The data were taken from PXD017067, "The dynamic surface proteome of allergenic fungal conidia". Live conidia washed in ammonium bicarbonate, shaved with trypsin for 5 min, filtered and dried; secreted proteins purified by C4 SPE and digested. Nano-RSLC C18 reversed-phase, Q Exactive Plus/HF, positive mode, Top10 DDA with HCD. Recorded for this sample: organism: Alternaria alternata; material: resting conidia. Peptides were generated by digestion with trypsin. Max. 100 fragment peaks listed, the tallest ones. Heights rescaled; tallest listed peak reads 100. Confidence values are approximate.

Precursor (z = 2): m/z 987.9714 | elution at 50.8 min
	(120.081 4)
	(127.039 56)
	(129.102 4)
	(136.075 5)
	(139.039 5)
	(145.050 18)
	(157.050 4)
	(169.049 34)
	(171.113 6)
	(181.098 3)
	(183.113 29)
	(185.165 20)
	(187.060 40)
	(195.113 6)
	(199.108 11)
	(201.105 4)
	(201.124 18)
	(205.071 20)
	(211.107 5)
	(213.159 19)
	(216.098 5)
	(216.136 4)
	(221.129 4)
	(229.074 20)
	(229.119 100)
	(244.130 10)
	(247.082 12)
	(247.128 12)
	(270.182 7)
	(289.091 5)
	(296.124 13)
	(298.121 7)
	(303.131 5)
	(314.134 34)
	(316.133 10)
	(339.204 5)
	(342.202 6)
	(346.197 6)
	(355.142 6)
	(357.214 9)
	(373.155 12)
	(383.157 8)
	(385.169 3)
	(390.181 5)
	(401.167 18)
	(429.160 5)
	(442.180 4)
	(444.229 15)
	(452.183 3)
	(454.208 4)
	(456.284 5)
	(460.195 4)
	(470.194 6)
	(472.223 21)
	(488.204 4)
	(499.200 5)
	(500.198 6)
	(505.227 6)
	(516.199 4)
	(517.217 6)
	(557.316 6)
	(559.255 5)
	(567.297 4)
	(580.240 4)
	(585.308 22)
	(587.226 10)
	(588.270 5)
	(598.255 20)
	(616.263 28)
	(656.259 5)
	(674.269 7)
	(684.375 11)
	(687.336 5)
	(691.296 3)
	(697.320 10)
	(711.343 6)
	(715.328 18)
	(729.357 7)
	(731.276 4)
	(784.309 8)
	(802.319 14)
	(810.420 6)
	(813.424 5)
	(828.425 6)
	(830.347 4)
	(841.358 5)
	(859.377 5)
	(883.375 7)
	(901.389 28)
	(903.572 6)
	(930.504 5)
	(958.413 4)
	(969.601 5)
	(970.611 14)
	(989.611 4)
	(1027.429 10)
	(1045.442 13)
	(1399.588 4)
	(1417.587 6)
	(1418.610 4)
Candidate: ADPTDSSQVGSPMSGVLVEV
Confidence: almost certain
Mods: none; Formula: C82H135N21O33S; Matched intensity: 40%; Bond coverage: 11 of 19; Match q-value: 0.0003; Termini: one end was not made by the enzyme; Residues the ladder does not order: A1-T4, P12-G15, V16-L17, E19-V20
Fragment matches:
229.119,y2-18
244.130,internal VGS
247.128,y2
270.182,internal GVL
296.124,internal DPT-18
298.121,internal SPM-18
303.131,internal SSQ
314.134,internal DPT
316.133,internal SPM
342.202,internal LVE
346.197,y3
357.214,internal SGVL
373.155,internal GSPM
385.169,b4
401.167,internal PTDS
429.160,internal DPTD
472.223,internal PMSGV
500.198,b5
585.308,internal PMSGVL
587.226,b6
656.259,b7-18
674.269,b7
784.309,b8-18
802.319,b8
883.375,b9-18
901.389,b9
930.504,y9
958.413,b10
1027.429,b11-18
1045.442,b11
1399.588,b15-18
1417.587,b15